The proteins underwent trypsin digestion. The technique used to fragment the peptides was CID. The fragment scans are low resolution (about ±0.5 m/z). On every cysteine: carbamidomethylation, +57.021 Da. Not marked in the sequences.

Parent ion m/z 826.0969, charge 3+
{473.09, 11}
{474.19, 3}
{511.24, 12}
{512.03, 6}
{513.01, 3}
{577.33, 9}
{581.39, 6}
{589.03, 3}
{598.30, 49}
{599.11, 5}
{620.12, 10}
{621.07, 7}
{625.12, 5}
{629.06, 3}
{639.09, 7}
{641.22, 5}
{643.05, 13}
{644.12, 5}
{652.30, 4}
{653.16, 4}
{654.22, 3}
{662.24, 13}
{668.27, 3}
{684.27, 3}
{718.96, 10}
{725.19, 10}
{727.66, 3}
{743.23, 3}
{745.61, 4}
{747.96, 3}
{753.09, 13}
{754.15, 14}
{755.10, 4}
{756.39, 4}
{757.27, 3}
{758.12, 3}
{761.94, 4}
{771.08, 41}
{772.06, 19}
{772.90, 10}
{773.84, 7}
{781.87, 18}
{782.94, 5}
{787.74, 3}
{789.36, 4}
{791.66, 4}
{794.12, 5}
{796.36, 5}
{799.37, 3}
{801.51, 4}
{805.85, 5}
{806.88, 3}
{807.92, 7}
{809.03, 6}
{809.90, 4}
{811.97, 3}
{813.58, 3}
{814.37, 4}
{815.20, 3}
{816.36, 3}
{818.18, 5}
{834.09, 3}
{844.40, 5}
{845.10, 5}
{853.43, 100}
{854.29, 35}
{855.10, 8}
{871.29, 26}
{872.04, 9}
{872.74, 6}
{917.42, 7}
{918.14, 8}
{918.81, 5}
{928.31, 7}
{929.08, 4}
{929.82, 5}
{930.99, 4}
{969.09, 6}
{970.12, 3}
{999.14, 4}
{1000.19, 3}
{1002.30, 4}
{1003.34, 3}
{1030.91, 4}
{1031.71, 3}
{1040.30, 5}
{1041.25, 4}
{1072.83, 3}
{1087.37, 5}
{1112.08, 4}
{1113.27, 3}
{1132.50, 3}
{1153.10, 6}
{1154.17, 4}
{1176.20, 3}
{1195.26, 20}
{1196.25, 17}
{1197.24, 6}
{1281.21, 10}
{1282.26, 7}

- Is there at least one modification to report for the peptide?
  No.

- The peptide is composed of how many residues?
  A total of 22 residues.

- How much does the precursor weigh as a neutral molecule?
  2475.269 Da [(m/z − 1.00728) × 3].

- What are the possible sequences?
  IETADLQPTALQPYTDVFGLQR
Estimated confidence: firm

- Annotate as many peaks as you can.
  473.09 -> y4 | 620.12 -> y5 | 834.09 -> y7 | 1195.26 -> y10 | 598.30 -> y10++ | 662.24 -> y11++ | 853.43 -> y15++ | 643.05 -> b6 | 1040.30 -> b10 | 577.33 -> b11++ | 1281.21 -> b12 | 918.14 -> y8-NH3 | 753.09 -> b7-H2O | 718.96 -> y6 or y12++ | 754.15 -> y13++ or b7-NH3 | 771.08 -> b7 or b14++ | 474.19 -> y4 M+1 | 644.12 -> b6 M+1 | 1041.25 -> b10 M+1 | 1196.25 -> y10 M+1 | 1282.26 -> b12 M+1

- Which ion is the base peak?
  For m/z 853.43, the assignment is y15++: the last 15 residues (PTALQPYTDVFGLQR), charge 2+.

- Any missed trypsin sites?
  None were missed.

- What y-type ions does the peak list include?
  y4, y5, y7, y10, y11 and y15.

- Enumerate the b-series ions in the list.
  b6, b10, b11 and b12.